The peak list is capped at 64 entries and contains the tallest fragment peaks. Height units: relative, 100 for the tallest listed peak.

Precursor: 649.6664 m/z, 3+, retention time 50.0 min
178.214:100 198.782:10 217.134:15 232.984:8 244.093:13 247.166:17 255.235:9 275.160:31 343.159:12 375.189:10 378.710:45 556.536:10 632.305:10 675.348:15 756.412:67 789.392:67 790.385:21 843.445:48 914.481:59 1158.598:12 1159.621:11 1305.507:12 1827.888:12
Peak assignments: y5²⁺ 378.710; b6 675.348; y5 756.412; b7 789.392; y6 843.445; y7 914.481; y9 1158.598
ID: KVEGNFNPFASPQK(gg)NR
Confidence: 90%
PTMs: a diglycine remnant of ubiquitin on K14 | Theoretical neutral mass: 1945.9759 Da | Mass error: +0.8 ppm | Matched intensity: 51% | Bond coverage: 5 of 15 | Protein: Protein ILRUN (ILRUN, Q9H6K1) | Organism: Homo sapiens | Observed mass: 1945.977 Da

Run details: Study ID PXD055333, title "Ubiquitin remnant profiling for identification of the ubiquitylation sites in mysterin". Species: Homo sapiens. Recorded for this sample: strain: HEK293T; material: cells; genotype: mysterin wild type overexpression; extract: K-ε-GG ubiquitin remnant peptide enrichment. The peptides result from digestion with trypsin. Recorded with HCD fragmentation (instrument: Orbitrap Fusion Lumos).